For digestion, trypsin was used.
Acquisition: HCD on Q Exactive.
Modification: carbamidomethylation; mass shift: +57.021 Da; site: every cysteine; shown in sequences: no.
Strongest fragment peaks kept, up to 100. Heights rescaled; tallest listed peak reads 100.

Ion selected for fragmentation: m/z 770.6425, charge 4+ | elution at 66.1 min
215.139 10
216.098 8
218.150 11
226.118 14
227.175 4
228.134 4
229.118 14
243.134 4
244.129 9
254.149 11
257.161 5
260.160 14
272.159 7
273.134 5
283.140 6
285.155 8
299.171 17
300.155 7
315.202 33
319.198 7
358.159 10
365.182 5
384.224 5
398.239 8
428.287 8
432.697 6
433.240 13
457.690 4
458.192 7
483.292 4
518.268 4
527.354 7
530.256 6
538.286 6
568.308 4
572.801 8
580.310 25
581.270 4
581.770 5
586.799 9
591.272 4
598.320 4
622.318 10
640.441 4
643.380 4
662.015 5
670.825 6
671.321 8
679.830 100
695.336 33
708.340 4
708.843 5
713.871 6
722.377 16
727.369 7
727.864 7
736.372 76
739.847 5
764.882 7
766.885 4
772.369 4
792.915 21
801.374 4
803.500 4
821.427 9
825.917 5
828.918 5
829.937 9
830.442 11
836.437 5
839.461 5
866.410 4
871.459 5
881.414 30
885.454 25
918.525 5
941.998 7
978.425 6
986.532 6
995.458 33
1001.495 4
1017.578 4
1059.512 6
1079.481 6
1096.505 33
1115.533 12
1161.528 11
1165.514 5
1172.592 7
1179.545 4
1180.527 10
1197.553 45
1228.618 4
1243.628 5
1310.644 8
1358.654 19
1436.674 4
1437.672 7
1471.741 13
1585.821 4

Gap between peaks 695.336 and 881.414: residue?
The interval measures 186.078 and matches tryptophan (W), residue mass 186.079.

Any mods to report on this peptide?
None.

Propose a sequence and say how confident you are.
DKNSLTRDEIADIIGQITTNWDFNTAK, high, 99%

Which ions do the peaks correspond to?
int(LT) 215.139; int(TN) 216.098; y(2) 218.150; b(2)-H2O 226.118; int(II) 227.175; int(DI) 229.118; int(EI) 243.134; b(2) 244.129; int(IGQ) 299.171; int(IAD) 300.155; y(3) 319.198; int(DEI) 358.159; y(7)-NH3^2 432.697; y(4) 433.240; b(9)^2 530.256; y(5) 580.310; b(10)^2 586.799; b(11)^2 622.318; b(18)^3 662.015; b(12)-H2O^2 670.825; b(12)-NH3^2 671.321; b(12)^2 679.830; y(6) 695.336; b(13)-H2O^2 727.369; b(13)-NH3^2 727.864; b(13)^2 736.372; y(13)-NH3^2 739.847; b(14)^2 792.915; b(15)^2 821.427; y(7) 881.414; b(16)^2 885.454; b(17)^2 941.998; y(8)-NH3 978.425; y(8) 995.458; b(9) 1059.512; y(9)-NH3 1079.481; y(9) 1096.505; b(10) 1172.592; y(10)-H2O 1179.545; y(10)-NH3 1180.527; y(10) 1197.553; b(11) 1243.628; y(11) 1310.644; b(12) 1358.654; b(13) 1471.741

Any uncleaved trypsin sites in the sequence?
Missed after K2 and R7; count 2.